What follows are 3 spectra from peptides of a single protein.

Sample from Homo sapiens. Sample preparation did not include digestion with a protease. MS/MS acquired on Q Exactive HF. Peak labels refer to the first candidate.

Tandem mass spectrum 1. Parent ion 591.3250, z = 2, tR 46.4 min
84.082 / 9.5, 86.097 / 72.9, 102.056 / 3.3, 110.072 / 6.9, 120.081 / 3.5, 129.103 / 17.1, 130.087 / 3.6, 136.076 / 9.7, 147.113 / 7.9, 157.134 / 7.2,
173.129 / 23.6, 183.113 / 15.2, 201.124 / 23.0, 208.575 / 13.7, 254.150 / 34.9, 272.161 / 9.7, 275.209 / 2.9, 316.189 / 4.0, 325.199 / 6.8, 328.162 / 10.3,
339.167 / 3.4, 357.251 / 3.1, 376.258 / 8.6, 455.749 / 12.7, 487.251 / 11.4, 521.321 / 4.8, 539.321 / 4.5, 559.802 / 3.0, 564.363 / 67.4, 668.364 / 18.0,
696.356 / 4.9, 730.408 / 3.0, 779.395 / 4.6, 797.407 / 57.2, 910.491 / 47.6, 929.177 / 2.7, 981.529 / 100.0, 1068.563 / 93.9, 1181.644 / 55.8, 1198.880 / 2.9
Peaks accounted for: y8 (981.529), y9 (1068.563), imm L/I (86.097), y6 (797.407), parent (1181.644), y7 (910.491), b3-H2O (254.150), a2 (173.129), b2 (201.124), y5 (668.364), y1-H2O (129.103), b2-H2O (183.113), y7^2+ (455.749), b3 (272.161), imm Y (136.076), imm K-NH3 (84.082), y3 (376.258), y1 (147.113), y6-H2O (779.395), y4 (539.321), y1-NH3 (130.087), imm E (102.056), y2 (275.209)
Candidates, best first: {"LSALEEYTKK": 0.99}

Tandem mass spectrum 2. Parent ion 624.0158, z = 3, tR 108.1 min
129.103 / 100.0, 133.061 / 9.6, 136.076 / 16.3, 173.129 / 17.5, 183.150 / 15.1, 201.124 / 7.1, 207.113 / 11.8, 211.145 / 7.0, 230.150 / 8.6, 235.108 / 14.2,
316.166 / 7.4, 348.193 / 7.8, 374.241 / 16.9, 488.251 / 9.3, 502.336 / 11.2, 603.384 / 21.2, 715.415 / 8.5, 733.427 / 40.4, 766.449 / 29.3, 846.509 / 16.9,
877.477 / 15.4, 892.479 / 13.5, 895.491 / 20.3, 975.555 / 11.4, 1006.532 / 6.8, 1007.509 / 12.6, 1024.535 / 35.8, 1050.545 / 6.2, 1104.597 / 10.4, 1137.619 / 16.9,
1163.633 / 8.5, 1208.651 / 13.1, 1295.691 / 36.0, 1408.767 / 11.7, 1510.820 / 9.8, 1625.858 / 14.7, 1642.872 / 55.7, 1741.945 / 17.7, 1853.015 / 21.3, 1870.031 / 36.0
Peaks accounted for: y14 (1642.872), b7 (733.427), y11 (1295.691), parent (1870.031), y8 (1024.535), y6 (766.449), y5 (603.384), y7 (895.491), y15 (1741.945), int LS-CO (173.129), y3 (374.241), y9 (1137.619), b8 (846.509), imm Y (136.076), y7-H2O (877.477), y14-NH3 (1625.858), int SF (235.108), y10 (1208.651), y8-NH3 (1007.509), int SF-CO (207.113), y12 (1408.767), b9 (975.555), y4 (502.336), b10 (1104.597), y1 (133.061), int TK (230.150), b7-H2O (715.415), int SFL (348.193), int LS (201.124), b2-NH3 (211.145), y8-H2O (1006.532)
Candidates, best first: {"KVSFLSALEEYTKKLN": 0.99}

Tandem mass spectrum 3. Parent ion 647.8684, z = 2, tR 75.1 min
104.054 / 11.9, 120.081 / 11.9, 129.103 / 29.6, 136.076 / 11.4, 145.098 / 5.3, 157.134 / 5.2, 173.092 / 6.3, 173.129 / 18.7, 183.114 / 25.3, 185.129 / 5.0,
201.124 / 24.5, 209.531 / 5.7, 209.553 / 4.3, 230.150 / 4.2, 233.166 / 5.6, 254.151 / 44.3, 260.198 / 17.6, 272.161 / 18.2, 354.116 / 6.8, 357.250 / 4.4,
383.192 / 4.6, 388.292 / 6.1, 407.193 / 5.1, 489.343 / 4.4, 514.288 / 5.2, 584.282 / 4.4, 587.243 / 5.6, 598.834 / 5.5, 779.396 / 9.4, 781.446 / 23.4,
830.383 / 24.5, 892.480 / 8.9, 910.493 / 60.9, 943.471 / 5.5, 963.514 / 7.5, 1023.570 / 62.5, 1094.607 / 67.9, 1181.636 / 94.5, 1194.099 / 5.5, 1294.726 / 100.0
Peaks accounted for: parent (1294.726), y10 (1181.636), y9 (1094.607), y8 (1023.570), y7 (910.493), b3-H2O (254.151), b2-H2O (183.114), b2 (201.124), y6 (781.446), a2 (173.129), b3 (272.161), y2 (260.198), imm Y (136.076), y7-H2O (892.480), y3 (388.292), int AL-CO (157.134), b5 (514.288), int AL (185.129), y4 (489.343), int TK (230.150)
Candidates, best first: {"LSALEEYTKKL": 0.99}

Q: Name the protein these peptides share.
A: Apolipoprotein A-I (APOA1, P02647).

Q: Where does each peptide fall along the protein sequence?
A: KVSFLSALEEYTKKLN (250-265), LSALEEYTKK (254-263), LSALEEYTKKL (254-264).

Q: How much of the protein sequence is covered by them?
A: Together they cover 16 out of 267 residues (6%).